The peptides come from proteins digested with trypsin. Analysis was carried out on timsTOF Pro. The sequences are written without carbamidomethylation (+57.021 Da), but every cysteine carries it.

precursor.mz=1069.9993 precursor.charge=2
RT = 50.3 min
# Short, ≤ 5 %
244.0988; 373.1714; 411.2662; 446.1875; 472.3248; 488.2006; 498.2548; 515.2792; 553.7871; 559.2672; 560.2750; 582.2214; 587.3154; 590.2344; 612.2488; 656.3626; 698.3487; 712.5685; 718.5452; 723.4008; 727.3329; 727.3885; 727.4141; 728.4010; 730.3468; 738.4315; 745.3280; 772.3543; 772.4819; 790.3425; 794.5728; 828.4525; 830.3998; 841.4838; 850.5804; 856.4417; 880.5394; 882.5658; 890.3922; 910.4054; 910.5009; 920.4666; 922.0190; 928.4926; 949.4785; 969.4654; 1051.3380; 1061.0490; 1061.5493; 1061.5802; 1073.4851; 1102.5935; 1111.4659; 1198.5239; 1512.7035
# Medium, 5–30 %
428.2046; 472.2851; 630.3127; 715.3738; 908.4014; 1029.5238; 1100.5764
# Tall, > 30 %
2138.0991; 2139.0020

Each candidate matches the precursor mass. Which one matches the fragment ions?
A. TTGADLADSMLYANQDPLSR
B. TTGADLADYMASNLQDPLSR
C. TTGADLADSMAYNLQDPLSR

B; TTGADLADYMASNLQDPLSR.

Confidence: confident
Annotated peaks:
b5	446.1875
y4	472.2851
b6	559.2672
y5	587.3154
b7	630.3127
y6-NH3	698.3487
y6	715.3738
b8-H2O	727.3329
b8	745.3280
y7	828.4525
b9-H2O	890.3922
b9	908.4014
y9	1029.5238
y10	1100.5764
precursor	2139.0020